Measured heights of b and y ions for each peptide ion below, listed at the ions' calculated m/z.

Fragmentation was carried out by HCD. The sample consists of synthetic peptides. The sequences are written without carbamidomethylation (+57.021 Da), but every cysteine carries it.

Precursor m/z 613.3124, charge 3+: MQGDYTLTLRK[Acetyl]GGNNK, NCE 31
m/z 147.113, intensità 40 y1
m/z 260.106, intensità 140 b2
m/z 261.156, intensità 30 y2
m/z 317.128, intensità 20 b3
m/z 489.242, intensità 30 y5
m/z 515.294, intensità 90 y9++
m/z 571.836, intensità 100 y10++
m/z 622.359, intensità 160 y11++
m/z 659.347, intensità 30 y6
m/z 703.891, intensità 210 y12++
m/z 761.405, intensità 70 y13++
m/z 789.915, intensità 1000 y14++
m/z 815.448, intensità 40 y7
m/z 853.945, intensità 130 y15++
m/z 928.532, intensità 40 y8
m/z 1029.580, intensità 90 y9
m/z 1142.664, intensità 50 y10
m/z 1243.712, intensità 20 y11

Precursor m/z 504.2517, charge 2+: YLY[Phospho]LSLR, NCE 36
m/z 175.119, intensità 210 y1
m/z 277.155, intensità 100 b2
m/z 288.203, intensità 70 y2
m/z 375.235, intensità 190 y3
m/z 422.720, intensità 80 y6++
m/z 488.319, intensità 330 y4
m/z 520.184, intensità 70 b3
m/z 731.349, intensità 1000 y5
m/z 844.433, intensità 460 y6

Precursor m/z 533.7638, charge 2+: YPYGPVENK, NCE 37
m/z 147.113, intensità 151 y1
m/z 261.123, intensità 424 b2
m/z 261.156, intensità 470 y2
m/z 293.663, intensità 45 y5++
m/z 390.198, intensità 288 y3
m/z 424.187, intensità 30 b3
m/z 452.232, intensità 273 y8++
m/z 481.208, intensità 106 b4
m/z 489.267, intensità 61 y4
m/z 586.320, intensità 409 y5
m/z 643.341, intensità 1000 y6
m/z 677.329, intensità 45 b6
m/z 806.404, intensità 939 y7
m/z 903.457, intensità 212 y8

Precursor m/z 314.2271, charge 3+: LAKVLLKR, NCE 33
m/z 175.119, intensità 560 y1
m/z 185.128, intensità 20 b2
m/z 265.195, intensità 20 y4++
m/z 303.214, intensità 210 y2
m/z 314.729, intensità 40 y5++
m/z 378.776, intensità 90 y6++
m/z 412.292, intensità 50 b4
m/z 414.295, intensità 50 y7++
m/z 416.298, intensità 320 y3
m/z 525.376, intensità 10 b5
m/z 529.382, intensità 820 y4
m/z 628.450, intensità 1000 y5
m/z 756.545, intensità 20 y6

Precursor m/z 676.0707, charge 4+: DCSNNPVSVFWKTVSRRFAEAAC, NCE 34
m/z 179.048, intensità 510 y1
m/z 250.086, intensità 80 y2
m/z 276.065, intensità 630 b2
m/z 321.123, intensità 10 y3
m/z 363.097, intensità 70 b3
m/z 477.140, intensità 40 b4
m/z 527.937, intensità 10 y13+++
m/z 576.959, intensità 60 y14+++
m/z 583.790, intensità 20 y10++
m/z 591.183, intensità 260 b5
m/z 609.982, intensità 20 y15+++
m/z 634.314, intensità 110 y11++
m/z 638.993, intensità 90 y16+++
m/z 672.016, intensità 40 y17+++
m/z 688.236, intensità 50 b6
m/z 698.362, intensità 160 y12++
m/z 704.367, intensità 530 y18+++
m/z 742.381, intensità 80 y19+++
m/z 780.395, intensità 10 y20+++
m/z 791.401, intensità 220 y13++
m/z 809.406, intensità 30 y21+++
m/z 864.936, intensità 320 y14++
m/z 914.470, intensità 160 y15++
m/z 957.986, intensità 1000 y16++
m/z 1007.520, intensità 210 y17++
m/z 1056.046, intensità 500 y18++
m/z 1113.068, intensità 80 y19++

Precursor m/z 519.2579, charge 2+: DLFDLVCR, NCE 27
m/z 175.119, intensità 40 y1
m/z 229.118, intensità 460 b2
m/z 274.155, intensità 10 y4++
m/z 335.150, intensità 140 y2
m/z 376.187, intensità 80 b3
m/z 405.202, intensità 190 y6++
m/z 434.218, intensità 310 y3
m/z 491.214, intensità 80 b4
m/z 547.302, intensità 390 y4
m/z 604.298, intensità 30 b5
m/z 662.329, intensità 780 y5
m/z 809.397, intensità 1000 y6

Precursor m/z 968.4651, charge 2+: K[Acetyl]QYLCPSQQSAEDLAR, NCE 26
m/z 175.119, intensità 30 y1
m/z 246.156, intensità 20 y2
m/z 299.171, intensità 390 b2
m/z 359.240, intensità 30 y3
m/z 462.235, intensità 390 b3
m/z 575.319, intensità 200 b4
m/z 674.347, intensità 30 y6
m/z 681.309, intensità 80 y12++
m/z 735.349, intensità 180 b5
m/z 761.379, intensità 80 y7
m/z 819.383, intensità 80 y14++
m/z 889.437, intensità 40 y8
m/z 1104.528, intensità 70 y10
m/z 1201.581, intensità 1000 y11
m/z 1361.611, intensità 430 y12
m/z 1474.695, intensità 210 y13
m/z 1637.759, intensità 210 y14

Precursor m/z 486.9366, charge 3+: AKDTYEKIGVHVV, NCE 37
m/z 118.086, intensità 250 y1
m/z 200.139, intensità 750 b2
m/z 217.155, intensità 679 y2
m/z 315.166, intensità 500 b3
m/z 354.214, intensità 1000 y3
m/z 376.245, intensità 71 y7++
m/z 416.214, intensità 214 b4
m/z 453.282, intensità 71 y4
m/z 503.764, intensità 143 b9++
m/z 510.303, intensità 750 y5
m/z 553.298, intensità 107 b10++
m/z 572.822, intensità 143 y10++
m/z 579.277, intensità 214 b5
m/z 621.828, intensità 250 b11++
m/z 623.388, intensità 464 y6
m/z 630.335, intensità 107 y11++
m/z 708.320, intensità 179 b6
m/z 751.482, intensità 214 y7
m/z 836.415, intensità 107 b7
m/z 880.525, intensità 143 y8
m/z 1006.520, intensità 71 b9

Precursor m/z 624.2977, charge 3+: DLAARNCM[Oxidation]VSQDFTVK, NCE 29
m/z 147.113, intensità 147 y1
m/z 229.118, intensità 265 b2
m/z 246.181, intensità 59 y2
m/z 300.155, intensità 74 b3
m/z 347.229, intensità 44 y3
m/z 401.187, intensità 44 b7++
m/z 412.711, intensità 15 y7++
m/z 474.705, intensità 44 b8++
m/z 494.297, intensità 74 y4
m/z 527.294, intensità 15 b5
m/z 535.763, intensità 15 y9++
m/z 609.324, intensità 88 y5
m/z 615.778, intensità 118 y10++
m/z 641.337, intensità 44 b6
m/z 737.383, intensità 74 y6
m/z 750.850, intensità 103 y12++
m/z 786.369, intensità 323 y13++
m/z 801.367, intensità 74 b7
m/z 821.887, intensità 1000 y14++
m/z 824.415, intensità 323 y7
m/z 878.429, intensità 29 y15++
m/z 923.483, intensità 103 y8
m/z 948.403, intensità 59 b8
m/z 1047.471, intensità 29 b9
m/z 1070.519, intensità 15 y9
m/z 1134.503, intensità 15 b10